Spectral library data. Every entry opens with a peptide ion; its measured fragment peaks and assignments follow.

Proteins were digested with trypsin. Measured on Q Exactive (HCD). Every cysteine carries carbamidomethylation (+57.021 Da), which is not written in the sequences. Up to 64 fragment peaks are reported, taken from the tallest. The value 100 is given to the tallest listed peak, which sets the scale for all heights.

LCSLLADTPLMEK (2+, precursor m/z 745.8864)
186.087 (100) 255.108 (92) 1104.572 (61) 158.092 (61) 904.444 (60) [y8] 187.144 (58) 1217.649 (53) [y11] 274.122 (48) [b2]
131.118 (48) 361.153 (42) [b3] 343.143 (38) [b3-H2O] 1017.528 (37) [y9] 617.333 (35) [y5] 718.380 (30) [y6] 305.182 (30) 129.102 (30) [y1-H2O]
215.139 (30) 918.505 (29) 173.128 (28) 136.076 (27) 270.144 (25) 833.408 (25) [y7] 120.081 (24) 674.384 (24)
787.469 (22) 201.123 (22) 273.119 (21) 147.113 (21) [y1] 368.193 (20) 563.297 (19) 456.226 (19) [b4-H2O] 300.155 (17) [internal LAD]
257.095 (17) 148.060 (17) 175.119 (17) 246.127 (16) [a2] 314.207 (16) [internal SLL] 141.066 (16) 157.133 (16) 474.239 (15) [b4]
546.326 (14) 169.061 (14) 1304.688 (14) 183.113 (14) 418.266 (13) 259.092 (13) 407.196 (13) [y3] 254.150 (13)
1047.552 (13) 187.071 (12) 159.092 (12) 252.134 (12) 676.386 (12) 130.086 (12) [y1-NH3] 133.043 (11) [imm. C(cam)] 450.211 (11)
218.150 (11) 258.146 (11) [y2-H2O] 1130.615 (10) [y10] 199.181 (9) 296.198 (9) [internal SLL-H2O] 657.362 (9) 454.228 (9) 201.087 (9)
Estimated probability: 99%

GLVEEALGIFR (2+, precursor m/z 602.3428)
143.117 (100) [a2] 492.291 (94) [y4] 934.495 (91) [y8] 86.097 (77) [imm. L/I] 805.453 (77) [y7] 171.112 (72) [b2] 676.412 (65) [y6] 605.375 (50) [y5]
229.117 (46) [internal VE] 270.180 (34) [b3] 201.123 (34) [internal VE-CO] 322.186 (31) [y2] 175.118 (30) [y1] 225.159 (23) 1033.567 (20) [y9] 136.075 (16)
120.080 (15) [imm. F] 435.270 (13) [y3] 305.159 (12) [y2-NH3] 358.158 (11) [internal VEE] 84.044 (11) [imm. E-H2O] 102.055 (10) [imm. E] 916.482 (10) [y8-H2O] 259.091 (9) [internal EE]
200.139 (9) 300.154 (9) 129.102 (8) 185.164 (8) [internal LV-CO] 429.196 (7) [internal VEEA] 330.128 (7) [internal EEA] 399.223 (7) [b4] 482.221 (6)
227.175 (6) 241.081 (6) [internal EE-H2O] 197.164 (6) 599.300 (6) [b6] 787.453 (5) 84.081 (5) 242.148 (5) [internal ALG] 103.834 (5)
371.228 (5) [a4] 104.052 (5) 244.165 (5) 110.071 (5) 213.158 (4) [internal LV] 228.133 (4) 788.441 (4) 229.154 (4)
183.112 (4) 312.116 (4) [internal EEA-H2O] 89.496 (4) 158.092 (4) [y1-NH3] 96.905 (4) 466.271 (4) 381.212 (3) [b4-H2O] 199.180 (3)
201.086 (3) [internal EA] 500.234 (3) 103.946 (3) 353.180 (3) 475.263 (3) [y4-NH3] 371.188 (3) [internal EALG] 411.185 (3) 157.133 (3)
Estimated probability: 99%